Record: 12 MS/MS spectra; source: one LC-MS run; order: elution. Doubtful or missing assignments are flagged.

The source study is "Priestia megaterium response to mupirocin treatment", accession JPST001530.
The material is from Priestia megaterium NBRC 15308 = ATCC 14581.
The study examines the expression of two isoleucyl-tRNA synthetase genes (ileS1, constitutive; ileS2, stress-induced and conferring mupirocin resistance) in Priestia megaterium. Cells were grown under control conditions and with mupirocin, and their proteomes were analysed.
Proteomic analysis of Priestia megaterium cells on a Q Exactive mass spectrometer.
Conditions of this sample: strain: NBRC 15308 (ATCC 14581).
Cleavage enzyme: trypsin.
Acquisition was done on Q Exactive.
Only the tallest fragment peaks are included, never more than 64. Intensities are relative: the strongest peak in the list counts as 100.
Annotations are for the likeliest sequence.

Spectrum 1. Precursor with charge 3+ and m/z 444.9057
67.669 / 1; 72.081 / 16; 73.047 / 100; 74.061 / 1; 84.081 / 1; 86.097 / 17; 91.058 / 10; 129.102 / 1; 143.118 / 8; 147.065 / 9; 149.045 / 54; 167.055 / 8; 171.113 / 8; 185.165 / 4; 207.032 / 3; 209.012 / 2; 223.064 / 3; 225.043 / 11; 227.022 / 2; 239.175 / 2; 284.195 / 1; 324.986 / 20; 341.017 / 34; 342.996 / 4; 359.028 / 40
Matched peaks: -
Candidate: unidentified

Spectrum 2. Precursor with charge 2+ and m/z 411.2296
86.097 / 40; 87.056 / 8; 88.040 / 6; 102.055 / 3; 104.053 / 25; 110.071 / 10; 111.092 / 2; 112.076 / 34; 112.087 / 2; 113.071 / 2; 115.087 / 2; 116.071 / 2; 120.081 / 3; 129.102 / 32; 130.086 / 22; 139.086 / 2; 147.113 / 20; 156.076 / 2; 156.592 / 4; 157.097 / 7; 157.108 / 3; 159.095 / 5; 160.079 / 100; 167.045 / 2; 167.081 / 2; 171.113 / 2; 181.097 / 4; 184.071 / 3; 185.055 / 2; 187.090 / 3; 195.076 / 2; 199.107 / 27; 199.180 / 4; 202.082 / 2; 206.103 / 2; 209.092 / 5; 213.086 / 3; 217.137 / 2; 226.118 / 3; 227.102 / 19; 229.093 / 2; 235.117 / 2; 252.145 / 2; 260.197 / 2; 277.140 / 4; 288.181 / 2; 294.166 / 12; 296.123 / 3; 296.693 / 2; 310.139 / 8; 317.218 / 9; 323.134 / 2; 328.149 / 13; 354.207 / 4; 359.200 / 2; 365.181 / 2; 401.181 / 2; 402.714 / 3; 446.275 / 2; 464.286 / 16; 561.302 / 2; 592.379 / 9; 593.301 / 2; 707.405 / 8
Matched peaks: -
Candidate: no reliable match

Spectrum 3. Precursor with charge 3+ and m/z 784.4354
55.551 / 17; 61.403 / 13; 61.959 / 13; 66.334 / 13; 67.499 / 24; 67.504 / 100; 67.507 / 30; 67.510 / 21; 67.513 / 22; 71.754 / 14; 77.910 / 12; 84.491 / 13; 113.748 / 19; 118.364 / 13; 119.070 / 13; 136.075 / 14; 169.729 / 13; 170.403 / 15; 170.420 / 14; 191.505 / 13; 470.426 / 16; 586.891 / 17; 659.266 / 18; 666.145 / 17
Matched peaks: -
Candidate: unknown

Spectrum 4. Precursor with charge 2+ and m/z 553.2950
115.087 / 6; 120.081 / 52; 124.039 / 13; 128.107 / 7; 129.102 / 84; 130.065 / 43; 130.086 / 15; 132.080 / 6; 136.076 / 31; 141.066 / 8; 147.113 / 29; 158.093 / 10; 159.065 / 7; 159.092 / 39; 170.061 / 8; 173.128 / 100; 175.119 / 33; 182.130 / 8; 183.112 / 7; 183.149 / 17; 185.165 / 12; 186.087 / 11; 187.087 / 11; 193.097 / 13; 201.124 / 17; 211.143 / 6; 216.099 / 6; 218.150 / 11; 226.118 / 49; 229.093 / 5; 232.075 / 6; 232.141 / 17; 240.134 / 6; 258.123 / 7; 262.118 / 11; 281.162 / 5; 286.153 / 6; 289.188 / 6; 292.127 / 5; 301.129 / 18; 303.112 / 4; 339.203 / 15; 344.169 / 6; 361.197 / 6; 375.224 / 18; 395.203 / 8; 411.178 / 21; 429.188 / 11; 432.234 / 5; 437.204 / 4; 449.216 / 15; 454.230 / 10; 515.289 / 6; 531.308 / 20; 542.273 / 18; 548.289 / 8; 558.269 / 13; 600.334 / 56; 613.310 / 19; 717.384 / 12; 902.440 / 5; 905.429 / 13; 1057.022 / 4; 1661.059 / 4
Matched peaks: 147.113 y1, 339.203 y6 2+, 301.129 b2, 429.188 b3, 542.273 b4, 129.102 y1-H2O, 130.086 y1-NH3, 411.178 b3-H2O, 159.092 Imm-W
Candidate: WNQLKGMTK
Match confidence: 0.40

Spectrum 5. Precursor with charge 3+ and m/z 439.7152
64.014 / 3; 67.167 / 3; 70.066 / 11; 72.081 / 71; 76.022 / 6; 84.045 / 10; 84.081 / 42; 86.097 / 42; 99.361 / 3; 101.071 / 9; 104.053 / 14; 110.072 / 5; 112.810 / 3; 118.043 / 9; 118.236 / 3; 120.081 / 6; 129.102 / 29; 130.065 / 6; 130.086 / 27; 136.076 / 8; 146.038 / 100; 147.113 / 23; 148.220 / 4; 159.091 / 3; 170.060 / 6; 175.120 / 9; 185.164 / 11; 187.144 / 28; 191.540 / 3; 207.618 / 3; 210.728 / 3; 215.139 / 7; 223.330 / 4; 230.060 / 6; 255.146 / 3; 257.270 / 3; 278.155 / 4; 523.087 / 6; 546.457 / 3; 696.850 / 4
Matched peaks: -
Candidate: no reliable match

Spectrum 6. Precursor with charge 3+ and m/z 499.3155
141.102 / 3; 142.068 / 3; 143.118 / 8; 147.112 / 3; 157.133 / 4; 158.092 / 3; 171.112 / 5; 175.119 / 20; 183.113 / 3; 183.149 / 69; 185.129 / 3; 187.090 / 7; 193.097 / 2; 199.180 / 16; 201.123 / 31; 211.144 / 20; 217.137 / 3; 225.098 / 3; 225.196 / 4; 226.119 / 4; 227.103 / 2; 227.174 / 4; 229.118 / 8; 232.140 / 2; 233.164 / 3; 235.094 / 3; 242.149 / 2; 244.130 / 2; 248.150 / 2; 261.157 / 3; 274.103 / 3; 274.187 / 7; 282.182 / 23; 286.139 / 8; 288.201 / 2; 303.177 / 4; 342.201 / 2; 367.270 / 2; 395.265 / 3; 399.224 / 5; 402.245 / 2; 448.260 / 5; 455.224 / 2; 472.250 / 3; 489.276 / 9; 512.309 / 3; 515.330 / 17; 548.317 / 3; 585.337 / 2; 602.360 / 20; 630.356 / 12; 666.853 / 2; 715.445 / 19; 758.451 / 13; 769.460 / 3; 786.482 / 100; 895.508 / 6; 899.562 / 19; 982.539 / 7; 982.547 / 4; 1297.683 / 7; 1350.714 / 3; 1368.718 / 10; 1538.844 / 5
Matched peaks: 175.119 y1, 288.201 y2, 402.245 y3, 515.330 y4, 342.201 b3, 158.092 y1-NH3
Candidate: EIVKRLIELNIR
Match confidence: 0.65

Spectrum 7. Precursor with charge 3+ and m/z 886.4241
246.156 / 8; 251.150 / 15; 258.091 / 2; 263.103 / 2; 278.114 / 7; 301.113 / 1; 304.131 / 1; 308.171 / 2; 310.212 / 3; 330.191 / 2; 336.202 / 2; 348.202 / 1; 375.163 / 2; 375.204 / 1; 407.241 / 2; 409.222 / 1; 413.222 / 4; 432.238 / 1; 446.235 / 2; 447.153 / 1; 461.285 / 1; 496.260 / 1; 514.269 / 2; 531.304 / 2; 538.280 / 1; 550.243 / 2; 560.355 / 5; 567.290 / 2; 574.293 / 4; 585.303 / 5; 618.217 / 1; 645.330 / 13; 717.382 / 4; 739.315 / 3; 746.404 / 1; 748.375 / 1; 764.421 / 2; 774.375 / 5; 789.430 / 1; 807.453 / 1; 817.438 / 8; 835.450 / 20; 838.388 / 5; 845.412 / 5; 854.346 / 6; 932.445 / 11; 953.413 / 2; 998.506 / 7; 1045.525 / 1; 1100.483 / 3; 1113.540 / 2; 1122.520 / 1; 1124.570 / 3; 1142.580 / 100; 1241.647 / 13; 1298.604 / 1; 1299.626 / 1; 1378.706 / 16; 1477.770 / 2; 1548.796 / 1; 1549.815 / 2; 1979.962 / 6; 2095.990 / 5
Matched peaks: -
Candidate: no peptide assigned
Seems to contain ions of: LHPLVCTAYNADFDGDQMAVHVPLSAEAQAEAR, 4+, precursor 885.67. Ions: 246.156 y2, 251.150 b2, 348.202 b3, 446.235 y4, 461.285 b4, 560.355 b5, 574.293 y5, 645.330 y6, 774.375 y7, 835.450 b8, 845.412 y8, 932.445 y9, 998.506 b9, 1045.525 y10, 1142.580 y11, 1241.647 y12, 1378.706 y13, 1477.770 y14, 1979.962 y19

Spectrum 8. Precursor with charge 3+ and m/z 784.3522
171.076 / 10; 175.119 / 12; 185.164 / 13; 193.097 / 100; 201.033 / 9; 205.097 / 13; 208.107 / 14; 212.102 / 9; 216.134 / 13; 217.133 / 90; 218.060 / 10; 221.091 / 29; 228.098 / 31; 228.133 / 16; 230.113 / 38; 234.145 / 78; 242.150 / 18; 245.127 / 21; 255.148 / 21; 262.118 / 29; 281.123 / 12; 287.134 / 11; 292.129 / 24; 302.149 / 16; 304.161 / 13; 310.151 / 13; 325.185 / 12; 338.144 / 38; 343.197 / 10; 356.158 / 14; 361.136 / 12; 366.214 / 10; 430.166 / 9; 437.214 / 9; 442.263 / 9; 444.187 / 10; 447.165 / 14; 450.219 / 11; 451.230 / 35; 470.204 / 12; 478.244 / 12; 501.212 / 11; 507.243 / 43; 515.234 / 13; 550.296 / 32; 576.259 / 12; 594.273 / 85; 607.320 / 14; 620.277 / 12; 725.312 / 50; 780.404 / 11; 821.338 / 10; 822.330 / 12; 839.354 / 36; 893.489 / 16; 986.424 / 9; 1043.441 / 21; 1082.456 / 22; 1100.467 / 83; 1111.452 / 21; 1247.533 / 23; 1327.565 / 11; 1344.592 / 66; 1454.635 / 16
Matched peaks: -
Candidate: no reliable match

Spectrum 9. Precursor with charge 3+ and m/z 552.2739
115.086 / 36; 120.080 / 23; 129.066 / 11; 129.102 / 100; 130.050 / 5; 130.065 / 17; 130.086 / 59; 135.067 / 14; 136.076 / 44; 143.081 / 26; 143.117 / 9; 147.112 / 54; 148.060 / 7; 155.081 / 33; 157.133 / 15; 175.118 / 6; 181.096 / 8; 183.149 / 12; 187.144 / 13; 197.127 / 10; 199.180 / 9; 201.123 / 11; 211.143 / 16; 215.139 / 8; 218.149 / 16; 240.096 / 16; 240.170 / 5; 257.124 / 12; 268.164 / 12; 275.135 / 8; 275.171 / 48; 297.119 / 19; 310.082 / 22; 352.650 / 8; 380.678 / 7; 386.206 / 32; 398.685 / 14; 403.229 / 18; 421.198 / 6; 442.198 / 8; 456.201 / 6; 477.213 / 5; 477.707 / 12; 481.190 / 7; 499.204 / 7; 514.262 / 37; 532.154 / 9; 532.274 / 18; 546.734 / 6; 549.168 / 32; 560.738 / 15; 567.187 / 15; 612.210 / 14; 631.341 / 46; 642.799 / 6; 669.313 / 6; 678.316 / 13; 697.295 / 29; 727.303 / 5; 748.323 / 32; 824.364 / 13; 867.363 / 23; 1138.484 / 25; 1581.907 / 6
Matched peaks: 147.112 y1, 218.149 y2, 275.171 y3, 532.274 y6, 631.341 y7, 748.323 b6, 456.201 b7 2+, 129.102 y1-H2O, 130.086 y1-NH3, 201.123 y2-NH3, 514.262 y6-H2O, 136.076 Imm-Y
Candidate: EM[Oxidation]IRSDYLVAADGAK
Match confidence: 0.90
PTMs: oxidation on M2
Share of listed intensity explained: 40%
Taxon: Priestia megaterium

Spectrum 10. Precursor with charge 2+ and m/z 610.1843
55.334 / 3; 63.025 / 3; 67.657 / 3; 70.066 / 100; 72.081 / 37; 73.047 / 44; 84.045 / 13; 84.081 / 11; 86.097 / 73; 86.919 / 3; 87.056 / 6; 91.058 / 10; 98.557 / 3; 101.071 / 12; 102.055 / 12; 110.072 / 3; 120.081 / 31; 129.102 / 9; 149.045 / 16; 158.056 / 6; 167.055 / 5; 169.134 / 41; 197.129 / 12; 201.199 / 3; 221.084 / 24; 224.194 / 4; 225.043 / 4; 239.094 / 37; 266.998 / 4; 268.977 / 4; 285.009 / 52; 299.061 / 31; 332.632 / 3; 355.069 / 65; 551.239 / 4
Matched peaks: -
Candidate: not identified

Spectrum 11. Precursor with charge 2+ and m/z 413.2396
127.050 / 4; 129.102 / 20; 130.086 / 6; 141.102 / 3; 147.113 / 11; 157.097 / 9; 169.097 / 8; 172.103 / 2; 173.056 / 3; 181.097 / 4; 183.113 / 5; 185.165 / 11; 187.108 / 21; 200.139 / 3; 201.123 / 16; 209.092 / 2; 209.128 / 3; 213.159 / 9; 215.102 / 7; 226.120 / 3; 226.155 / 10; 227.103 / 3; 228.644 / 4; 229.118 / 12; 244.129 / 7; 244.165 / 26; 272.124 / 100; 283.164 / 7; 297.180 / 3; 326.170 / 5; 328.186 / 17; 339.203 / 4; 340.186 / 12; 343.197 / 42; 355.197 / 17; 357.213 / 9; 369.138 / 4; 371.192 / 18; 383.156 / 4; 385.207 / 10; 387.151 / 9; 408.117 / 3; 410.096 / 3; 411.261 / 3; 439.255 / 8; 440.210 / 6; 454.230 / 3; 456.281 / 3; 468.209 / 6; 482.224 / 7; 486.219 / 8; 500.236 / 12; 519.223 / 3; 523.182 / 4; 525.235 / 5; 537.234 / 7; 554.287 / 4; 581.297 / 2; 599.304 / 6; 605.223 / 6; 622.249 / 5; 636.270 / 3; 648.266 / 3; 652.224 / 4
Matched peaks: -
Candidate: none found

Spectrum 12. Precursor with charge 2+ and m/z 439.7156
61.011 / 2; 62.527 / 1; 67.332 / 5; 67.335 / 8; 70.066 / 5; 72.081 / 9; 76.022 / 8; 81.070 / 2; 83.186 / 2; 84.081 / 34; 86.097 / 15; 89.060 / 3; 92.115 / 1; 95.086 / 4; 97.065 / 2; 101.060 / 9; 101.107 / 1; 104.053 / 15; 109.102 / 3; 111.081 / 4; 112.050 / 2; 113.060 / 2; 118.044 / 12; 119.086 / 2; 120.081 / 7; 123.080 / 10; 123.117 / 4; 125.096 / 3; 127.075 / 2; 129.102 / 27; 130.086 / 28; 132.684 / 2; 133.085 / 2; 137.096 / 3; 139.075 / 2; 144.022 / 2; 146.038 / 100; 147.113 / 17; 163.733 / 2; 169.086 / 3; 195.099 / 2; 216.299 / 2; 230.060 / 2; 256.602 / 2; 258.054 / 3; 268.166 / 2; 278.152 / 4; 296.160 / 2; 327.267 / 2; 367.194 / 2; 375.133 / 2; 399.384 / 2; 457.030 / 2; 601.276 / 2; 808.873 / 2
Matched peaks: -
Candidate: not identified